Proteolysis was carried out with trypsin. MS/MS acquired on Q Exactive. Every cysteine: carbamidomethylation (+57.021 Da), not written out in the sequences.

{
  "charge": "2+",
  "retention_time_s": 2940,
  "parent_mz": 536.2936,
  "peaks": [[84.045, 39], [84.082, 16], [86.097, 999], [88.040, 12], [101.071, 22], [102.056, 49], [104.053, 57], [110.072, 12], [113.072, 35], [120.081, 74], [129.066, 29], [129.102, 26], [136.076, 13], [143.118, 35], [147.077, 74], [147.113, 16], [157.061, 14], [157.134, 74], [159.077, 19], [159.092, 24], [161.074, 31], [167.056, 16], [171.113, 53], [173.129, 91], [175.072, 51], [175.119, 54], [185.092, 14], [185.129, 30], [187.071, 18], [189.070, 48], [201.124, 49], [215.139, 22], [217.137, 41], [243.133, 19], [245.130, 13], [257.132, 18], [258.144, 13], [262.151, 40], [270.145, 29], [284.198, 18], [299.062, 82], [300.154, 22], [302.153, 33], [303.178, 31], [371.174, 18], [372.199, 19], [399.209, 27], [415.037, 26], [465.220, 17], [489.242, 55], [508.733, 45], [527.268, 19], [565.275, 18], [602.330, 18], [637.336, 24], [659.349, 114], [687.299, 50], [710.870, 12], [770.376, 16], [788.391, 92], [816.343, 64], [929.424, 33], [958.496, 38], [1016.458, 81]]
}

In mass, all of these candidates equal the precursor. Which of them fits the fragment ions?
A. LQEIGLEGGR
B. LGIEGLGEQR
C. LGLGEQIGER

B fits best. The b and y ion matches total 2 for A, 9 for B and 6 for C.

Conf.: confident, 99%
Peak annotations: {"y1 +R": 175.119, "y2 +Q": 303.178, "y4 +GE": 489.242, "y5 +L": 602.330, "y6 +G": 659.349, "y7 +E": 788.391, "y9 +GI": 958.496, "b2 +LG": 171.113, "b3 +I": 284.198, "y7-H2O": 770.376, "a2": 143.118, "internal EG-CO": 159.077, "internal EG": 187.071, "internal IE-CO": 215.139, "internal IE": 243.133, "internal GIE": 300.154, "immonium E-H2O": 84.045, "immonium L/I": 86.097, "immonium Q": 101.071, "immonium E": 102.056}
Probable second peptide in the scan: SSIGMISLECQHSR/3 at m/z 535.59, with b2 175.072, y2 262.151, y3 399.209, y4 527.268, y5 687.299, y6 816.343, y7 929.424, y8 1016.458